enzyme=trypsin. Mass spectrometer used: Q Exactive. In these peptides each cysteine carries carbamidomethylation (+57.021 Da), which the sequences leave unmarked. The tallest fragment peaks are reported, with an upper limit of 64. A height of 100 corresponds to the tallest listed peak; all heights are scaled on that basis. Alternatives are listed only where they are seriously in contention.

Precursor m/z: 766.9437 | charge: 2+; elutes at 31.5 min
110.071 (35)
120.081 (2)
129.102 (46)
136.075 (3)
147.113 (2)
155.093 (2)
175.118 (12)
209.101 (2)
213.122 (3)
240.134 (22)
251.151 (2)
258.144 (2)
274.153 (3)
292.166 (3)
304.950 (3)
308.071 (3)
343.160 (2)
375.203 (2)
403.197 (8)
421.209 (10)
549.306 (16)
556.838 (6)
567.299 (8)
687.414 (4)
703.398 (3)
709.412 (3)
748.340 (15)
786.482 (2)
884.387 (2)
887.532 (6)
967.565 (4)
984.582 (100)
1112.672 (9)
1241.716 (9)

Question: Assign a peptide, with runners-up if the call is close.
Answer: KYEKPTVLASQIR
Probability: 99%
Runners-up: none

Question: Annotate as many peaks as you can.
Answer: 175.118 (y1), 687.414 (y6), 786.482 (y7), 887.532 (y8), 984.582 (y9), 1112.672 (y10), 556.838 (y10^2+), 1241.716 (y11), 292.166 (b2), 421.209 (b3), 549.306 (b4), 967.565 (y9-NH3), 274.153 (b2-H2O), 403.197 (b3-H2O), 240.134 (int(EK-H2O)), 258.144 (int(EK)), 136.075 (imm. Y)

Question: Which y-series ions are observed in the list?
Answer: y1, y6, y7, y8, y9, y10 and y11.

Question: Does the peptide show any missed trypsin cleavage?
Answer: 1 found, after K1.